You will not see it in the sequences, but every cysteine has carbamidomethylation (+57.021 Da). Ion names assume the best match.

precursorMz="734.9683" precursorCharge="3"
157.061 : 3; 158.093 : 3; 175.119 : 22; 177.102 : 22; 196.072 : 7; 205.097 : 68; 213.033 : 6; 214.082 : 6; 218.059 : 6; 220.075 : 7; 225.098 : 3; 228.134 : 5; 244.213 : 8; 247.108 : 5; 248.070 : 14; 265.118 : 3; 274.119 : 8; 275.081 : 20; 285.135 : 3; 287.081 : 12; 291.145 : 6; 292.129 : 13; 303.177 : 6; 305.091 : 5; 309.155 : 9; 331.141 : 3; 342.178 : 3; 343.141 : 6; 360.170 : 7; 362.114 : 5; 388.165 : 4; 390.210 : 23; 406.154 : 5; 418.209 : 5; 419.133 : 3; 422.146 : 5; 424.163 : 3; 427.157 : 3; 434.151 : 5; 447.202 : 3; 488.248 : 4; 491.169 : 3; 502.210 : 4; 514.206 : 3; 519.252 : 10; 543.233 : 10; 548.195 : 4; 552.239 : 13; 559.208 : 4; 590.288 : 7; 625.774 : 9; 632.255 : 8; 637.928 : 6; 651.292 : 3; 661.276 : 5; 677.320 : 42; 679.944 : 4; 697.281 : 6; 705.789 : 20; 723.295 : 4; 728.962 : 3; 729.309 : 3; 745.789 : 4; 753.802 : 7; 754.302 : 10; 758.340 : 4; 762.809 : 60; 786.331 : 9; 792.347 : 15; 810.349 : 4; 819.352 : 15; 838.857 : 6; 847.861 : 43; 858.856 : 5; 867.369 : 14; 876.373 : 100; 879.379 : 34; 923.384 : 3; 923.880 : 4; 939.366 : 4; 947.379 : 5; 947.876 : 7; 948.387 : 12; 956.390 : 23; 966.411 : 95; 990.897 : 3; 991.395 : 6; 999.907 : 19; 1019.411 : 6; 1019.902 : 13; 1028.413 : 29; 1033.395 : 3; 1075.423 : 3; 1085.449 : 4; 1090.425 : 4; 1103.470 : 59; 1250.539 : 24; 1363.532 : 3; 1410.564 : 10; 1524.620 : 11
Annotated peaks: 158.093 -> y1-NH3, 175.119 -> y1, 177.102 -> a2, 205.097 -> b2, 218.059 -> int CG, 220.075 -> int SC-CO, 225.098 -> int HS, 228.134 -> int IN, 248.070 -> int SC, 274.119 -> b3-H2O, 275.081 -> int NC, 285.135 -> int FH, 287.081 -> int GSC-H2O, 292.129 -> b3, 303.177 -> y3, 305.091 -> int GSC, 342.178 -> int GGIN, 362.114 -> int GSCG, 388.165 -> y8-NH3++, 390.210 -> y4, 422.146 -> int NCF, 427.157 -> int HSSD, 434.151 -> b4-H2O, 491.169 -> b5-H2O, 519.252 -> y5, 543.233 -> y11-H2O++, 548.195 -> b6-H2O, 552.239 -> y11++, 559.208 -> int NCFH, 590.288 -> y6, 625.774 -> y12++, 637.928 -> y18+++, 661.276 -> b7-H2O, 677.320 -> y7, 705.789 -> y13++, 728.962 -> precursor-H2O+++, 753.802 -> y14-H2O++, 754.302 -> y14-NH3++, 762.809 -> y14++, 792.347 -> y8, 810.349 -> y15-H2O++, 819.352 -> y15++, 838.857 -> y16-H2O++, 847.861 -> y16++, 867.369 -> y17-H2O++, 876.373 -> y17++, 879.379 -> y9, 947.379 -> y18-H2O++, 947.876 -> y18-NH3++, 956.390 -> y18++, 966.411 -> y10, 990.897 -> y19-H2O++, 991.395 -> y19-NH3++, 999.907 -> y19++, 1019.411 -> y20-H2O++, 1019.902 -> y20-NH3++, 1028.413 -> y20++, 1085.449 -> y11-H2O, 1103.470 -> y11, 1250.539 -> y12, 1410.564 -> y13, 1524.620 -> y14
Peptide call: FGSCGGINCFHSSDSAESGAR [99%]
Formula: C88H131N29O34S2
Error: -1.1 ppm
Backbone bonds with an ion: 19 of 20
Protein: nucleoside-diphosphate kinase (EHI_104360, C4LZ47)
Taxon: Entamoeba histolytica
Observed mass: 2201.883 Da
Stretches of unproven order: G19-A20

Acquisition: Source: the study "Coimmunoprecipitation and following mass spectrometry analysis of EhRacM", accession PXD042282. Organism: Entamoeba histolytica HM-1:IMSS. Sample conditions: strain: HM-1:IMSS; material: trophozoites; genotype: HA-EhRacM overexpression; treatment: DSP crosslinking; medium: BIS medium; extract: anti-HA co-immunoprecipitation eluate. The peptides come from proteins digested with trypsin. Spectra were acquired on Orbitrap Fusion Lumos.